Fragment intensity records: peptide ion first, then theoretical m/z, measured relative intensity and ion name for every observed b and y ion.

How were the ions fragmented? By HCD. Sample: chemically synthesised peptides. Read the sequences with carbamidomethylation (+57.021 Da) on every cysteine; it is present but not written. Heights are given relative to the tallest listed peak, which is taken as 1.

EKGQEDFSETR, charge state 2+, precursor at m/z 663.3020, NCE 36
[
175.119 [0.12] "y1"
258.145 [0.04] "b2"
276.167 [0.40] "y2"
315.166 [0.05] "b3"
405.209 [0.05] "y3"
443.225 [0.01] "b4"
492.241 [0.19] "y4"
506.223 [0.01] "y8 2+"
572.267 [0.01] "b5"
598.781 [0.16] "y10 2+"
639.310 [0.50] "y5"
687.294 [0.01] "b6"
754.337 [0.35] "y6"
883.379 [0.37] "y7"
921.395 [0.01] "b8"
1011.438 [0.13] "y8"
1050.438 [0.05] "b9"
1068.459 [1.00] "y9"
]

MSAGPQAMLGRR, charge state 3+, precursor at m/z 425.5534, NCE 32
[
175.119 [0.15] "y1"
219.080 [0.06] "b2"
290.117 [0.01] "b3"
316.687 [0.01] "y5 2+"
331.220 [0.01] "y2"
347.138 [0.01] "b4"
352.205 [0.03] "y6 2+"
388.242 [0.02] "y3"
416.235 [0.04] "y7 2+"
464.761 [0.20] "y8 2+"
493.272 [0.39] "y9 2+"
501.326 [0.02] "y4"
528.790 [0.52] "y10 2+"
572.306 [1.00] "y11 2+"
632.366 [0.03] "y5"
703.403 [0.03] "y6"
831.462 [0.01] "y7"
928.515 [0.01] "y8"
985.536 [0.01] "y9"
]

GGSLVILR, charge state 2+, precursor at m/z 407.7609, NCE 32
[
115.050 [0.04] "b2"
175.119 [0.22] "y1"
202.082 [0.12] "b3"
250.681 [0.02] "y4 2+"
288.203 [0.14] "y2"
307.223 [0.01] "y5 2+"
315.166 [0.05] "b4"
401.287 [0.62] "y3"
414.235 [0.01] "b5"
500.355 [1.00] "y4"
613.440 [0.18] "y5"
700.472 [0.04] "y6"
]

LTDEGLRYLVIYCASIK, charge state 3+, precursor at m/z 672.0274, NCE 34
[
147.113 [0.45] "y1"
215.139 [0.48] "b2"
260.197 [0.20] "y2"
330.166 [0.07] "b3"
347.229 [0.35] "y3"
371.184 [0.04] "y6 2+"
393.211 [0.08] "b7 2+"
418.266 [0.26] "y4"
474.743 [0.10] "b8 2+"
516.230 [0.03] "b5"
531.285 [0.04] "b9 2+"
578.297 [0.46] "y5"
580.819 [0.04] "b10 2+"
693.384 [0.05] "y11 2+"
741.360 [0.84] "y6"
749.926 [0.04] "y12 2+"
778.437 [0.33] "y13 2+"
785.415 [0.15] "b7"
842.958 [0.47] "y14 2+"
854.444 [0.63] "y7"
900.472 [1.00] "y15 2+"
934.485 [0.02] "b16 2+"
948.479 [0.33] "b8"
950.995 [0.82] "y16 2+"
953.512 [0.31] "y8"
1061.563 [0.28] "b9"
1066.597 [0.08] "y9"
1160.631 [0.41] "b10"
1229.660 [0.07] "y10"
1273.715 [0.06] "b11"
]

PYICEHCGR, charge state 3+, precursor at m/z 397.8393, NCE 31
[
175.119 [0.16] "y1"
232.140 [0.10] "y2"
261.123 [0.09] "b2"
265.119 [0.15] "y4 2+"
374.207 [0.02] "b3"
392.171 [0.32] "y3"
409.655 [0.60] "y6 2+"
466.197 [0.37] "y7 2+"
529.230 [0.45] "y4"
534.238 [0.03] "b4"
547.729 [0.19] "y8 2+"
658.273 [0.38] "y5"
818.303 [1.00] "y6"
931.387 [0.08] "y7"
]

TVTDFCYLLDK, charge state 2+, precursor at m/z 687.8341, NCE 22
[
147.113 [0.02] "y1"
201.123 [0.56] "b2"
262.140 [0.07] "y2"
302.171 [0.08] "b3"
375.224 [0.06] "y3"
417.198 [0.04] "b4"
479.739 [0.02] "y7 2+"
488.308 [0.03] "y4"
537.252 [0.01] "y8 2+"
564.266 [0.02] "b5"
587.776 [0.24] "y9 2+"
637.310 [0.03] "y10 2+"
651.371 [0.05] "y5"
724.297 [0.01] "b6"
811.402 [0.12] "y6"
887.360 [0.01] "b7"
958.470 [0.14] "y7"
1000.444 [0.01] "b8"
1073.497 [0.17] "y8"
1113.529 [0.01] "b9"
1174.545 [1.00] "y9"
1228.555 [0.01] "b10"
1273.613 [0.01] "y10"
]

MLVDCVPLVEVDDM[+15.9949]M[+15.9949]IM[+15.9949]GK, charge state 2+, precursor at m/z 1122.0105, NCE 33
[
147.113 [0.06] "y1"
204.134 [0.07] "y2"
245.132 [1.00] "b2"
344.200 [0.49] "b3"
351.170 [0.27] "y3"
459.227 [0.41] "b4"
464.254 [0.07] "y4"
611.289 [0.11] "y5"
619.258 [0.82] "b5"
718.326 [0.31] "b6"
758.325 [0.13] "y6"
763.351 [0.31] "y13 2+"
873.352 [0.24] "y7"
928.463 [0.09] "b8"
988.378 [0.27] "y8"
1087.447 [0.26] "y9"
1216.489 [0.35] "y10"
1525.695 [1.00] "y13"
]

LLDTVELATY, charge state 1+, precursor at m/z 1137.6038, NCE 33
[
182.081 [0.05] "y1"
227.175 [0.51] "b2"
283.129 [0.17] "y2"
342.202 [1.00] "b3"
354.166 [0.03] "y3"
443.250 [0.89] "b4"
467.250 [0.01] "y4"
542.318 [0.28] "b5"
671.361 [0.46] "b6"
784.445 [0.07] "b7"
855.482 [0.02] "b8"
956.530 [0.01] "b9"
]

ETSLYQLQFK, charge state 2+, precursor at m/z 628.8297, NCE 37
[
147.113 [0.39] "y1"
231.098 [0.20] "b2"
294.181 [1.00] "y2"
318.130 [0.15] "b3"
413.727 [0.03] "y6 2+"
422.240 [0.62] "y3"
431.214 [0.02] "b4"
535.324 [1.00] "y4"
594.277 [0.02] "b5"
663.382 [0.49] "y5"
826.446 [0.99] "y6"
939.530 [0.15] "y7"
1026.562 [0.23] "y8"
1127.609 [0.01] "y9"
]